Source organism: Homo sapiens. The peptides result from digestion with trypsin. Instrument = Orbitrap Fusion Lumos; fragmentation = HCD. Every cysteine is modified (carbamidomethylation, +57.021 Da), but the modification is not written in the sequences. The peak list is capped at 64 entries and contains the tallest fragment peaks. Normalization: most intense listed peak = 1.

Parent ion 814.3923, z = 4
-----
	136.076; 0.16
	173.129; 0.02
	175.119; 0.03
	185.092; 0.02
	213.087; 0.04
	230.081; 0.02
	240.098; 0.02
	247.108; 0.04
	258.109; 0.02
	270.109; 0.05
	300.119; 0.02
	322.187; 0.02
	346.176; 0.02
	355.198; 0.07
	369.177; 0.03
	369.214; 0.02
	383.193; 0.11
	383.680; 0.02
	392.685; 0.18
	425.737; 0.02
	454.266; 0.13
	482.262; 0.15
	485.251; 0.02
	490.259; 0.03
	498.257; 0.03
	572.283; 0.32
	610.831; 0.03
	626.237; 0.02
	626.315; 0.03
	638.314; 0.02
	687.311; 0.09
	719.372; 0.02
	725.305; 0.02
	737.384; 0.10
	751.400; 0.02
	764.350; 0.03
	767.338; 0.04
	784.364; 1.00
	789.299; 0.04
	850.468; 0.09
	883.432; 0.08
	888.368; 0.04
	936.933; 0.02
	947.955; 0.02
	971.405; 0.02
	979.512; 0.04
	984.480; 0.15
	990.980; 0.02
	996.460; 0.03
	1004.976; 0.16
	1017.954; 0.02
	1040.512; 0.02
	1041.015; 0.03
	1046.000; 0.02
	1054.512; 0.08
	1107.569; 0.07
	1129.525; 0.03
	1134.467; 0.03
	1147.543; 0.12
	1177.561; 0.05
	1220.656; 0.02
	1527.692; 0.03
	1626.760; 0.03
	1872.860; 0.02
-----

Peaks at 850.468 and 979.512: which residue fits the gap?
Gap of 129.044 observed, consistent with residue mass 129.043 for glutamate (E).

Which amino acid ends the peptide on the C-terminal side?
Arginine, written R.

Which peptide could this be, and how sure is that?
VPDGLPSALEQLYMEHNNVYTVPDSYFR
Confidence: highly likely

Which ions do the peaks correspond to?
y6	784.364
y4	572.283
y6²⁺	392.685
b18²⁺	1004.976
imm(Y)	136.076
y8	984.480
b5	482.262
a5	454.266
y9	1147.543
internal PDGL	383.193
b8	737.384
b9	850.468
y5	687.311
b19²⁺	1054.512
y7	883.432
b11	1107.569
internal GLPS	355.198
b21-H2O²⁺	1177.561
internal PDG	270.109
b10	979.512
internal PD	213.087
y6-NH3	767.338
y1	175.119
internal PSALE	498.257
b4	369.177
b18-NH3²⁺	996.460
y9-H2O	1129.525
b15-NH3	1626.760
internal PSALEQ	626.315
b12	1220.656
b17²⁺	947.955
b8-H2O	719.372
internal PS	185.092
b19-NH3²⁺	1046.000
internal PDS	300.119
y6-H2O²⁺	383.680
internal EQ-H2O	240.098
y2	322.187
y3	485.251
internal EQ	258.109
y16²⁺	1017.954
internal LPSA	369.214

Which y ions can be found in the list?
y1, y2, y3, y4, y5, y6, y7, y8, y9 and y16.

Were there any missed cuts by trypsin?
None were missed.

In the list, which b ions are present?
b4, b5, b8, b9, b10, b11, b12, b17, b18 and b19.